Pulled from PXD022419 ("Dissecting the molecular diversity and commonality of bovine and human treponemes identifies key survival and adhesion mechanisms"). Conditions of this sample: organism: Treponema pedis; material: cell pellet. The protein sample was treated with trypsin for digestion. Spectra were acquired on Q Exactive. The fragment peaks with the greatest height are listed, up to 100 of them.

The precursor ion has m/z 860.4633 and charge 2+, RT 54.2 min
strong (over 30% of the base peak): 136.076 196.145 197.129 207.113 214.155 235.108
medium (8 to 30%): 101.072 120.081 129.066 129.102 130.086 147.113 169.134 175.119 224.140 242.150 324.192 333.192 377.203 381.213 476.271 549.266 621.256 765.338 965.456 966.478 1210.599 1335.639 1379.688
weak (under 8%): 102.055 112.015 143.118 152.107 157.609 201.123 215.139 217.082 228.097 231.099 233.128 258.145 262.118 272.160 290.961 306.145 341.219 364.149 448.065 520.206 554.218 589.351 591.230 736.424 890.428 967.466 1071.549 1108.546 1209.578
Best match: QIVGLTEENFIVTEK
Confidence: 0.99
Modifications: none; Theoretical neutral mass: 1718.9091 Da; Mass error: +1.7 ppm; Bonds covered: 8 of 14; Source protein: NHL repeat-containing protein (TPE_1926, S5ZVR2); Residues: 442-456; Residues whose order the peaks leave open: Q1-I2, G4-T6, E7-N9, T13-E14
Interpreted peaks: 147.113 y1 +K, 377.203 y3 +TE, 476.271 y4 +V, 589.351 y5 +I, 736.424 y6 +F, 1108.546 y9 +EEN, 1379.688 y12 +GLT, 242.150 b2 +QI, 341.219 b3 +V, 129.102 y1-H2O, 130.086 y1-NH3, 258.145 y2-H2O, 224.140 b2-H2O, 324.192 b3-NH3, 381.213 b4-NH3, 966.478 b9-H2O, 967.466 b9-NH3, 101.072 a1, 214.155 a2, 272.160 int. GLT, 520.206 int. EENF, 102.055 E immonium, 120.081 F immonium